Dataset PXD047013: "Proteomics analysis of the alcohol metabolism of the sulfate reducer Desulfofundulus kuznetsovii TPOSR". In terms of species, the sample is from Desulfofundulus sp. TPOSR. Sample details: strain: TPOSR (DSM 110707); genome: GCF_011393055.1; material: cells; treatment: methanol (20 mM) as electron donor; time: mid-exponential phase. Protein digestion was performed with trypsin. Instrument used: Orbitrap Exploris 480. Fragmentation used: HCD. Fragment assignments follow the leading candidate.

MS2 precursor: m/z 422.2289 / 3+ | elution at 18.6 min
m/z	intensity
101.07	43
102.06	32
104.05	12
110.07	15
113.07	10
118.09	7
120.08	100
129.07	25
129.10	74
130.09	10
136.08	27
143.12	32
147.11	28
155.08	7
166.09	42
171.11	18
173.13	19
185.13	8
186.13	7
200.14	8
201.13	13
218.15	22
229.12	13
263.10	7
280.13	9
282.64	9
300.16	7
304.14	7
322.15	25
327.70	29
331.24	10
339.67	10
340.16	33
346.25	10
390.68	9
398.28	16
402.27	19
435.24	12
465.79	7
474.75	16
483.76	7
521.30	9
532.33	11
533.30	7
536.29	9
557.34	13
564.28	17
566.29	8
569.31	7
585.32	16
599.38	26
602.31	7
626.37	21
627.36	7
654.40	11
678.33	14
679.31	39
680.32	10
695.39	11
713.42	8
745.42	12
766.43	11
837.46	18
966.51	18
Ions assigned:
| m/z | ion |
|---|---|
| 147.11 | y1+ +K |
| 346.25 | y3+ +AK |
| 532.33 | y4+ +W |
| 695.39 | y5+ +Y |
| 766.43 | y6+ +A |
| 837.46 | y7+ +A |
| 966.51 | y8+ +E |
| 483.76 | y8++ |
| 533.30 | y9++ +V |
| 129.07 | b2+ +GA |
| 129.10 | y1-H2O+ |
| 130.09 | y1-NH3+ |
| 474.75 | y8-H2O++ |
| 101.07 | a2+ |
| 300.16 | int(AVE) |
| 102.06 | immonium E |
| 136.08 | immonium Y |
Peptide: GAAVEAAYWAKK
Reliability: good, 90%
Next best: GAAVEAAYWKAK, speculative, 5%
These differ by one swap of neighbours.
Molecular formula: C59H89N15O16; Bond coverage: 9 of 11; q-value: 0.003; Source protein: Adenylylsulfate reductase subunit A (SAMN02745219_03058, A0A1M6L506); Neutral mass: 1263.665 Da; Peptide ends: one end was not made by the enzyme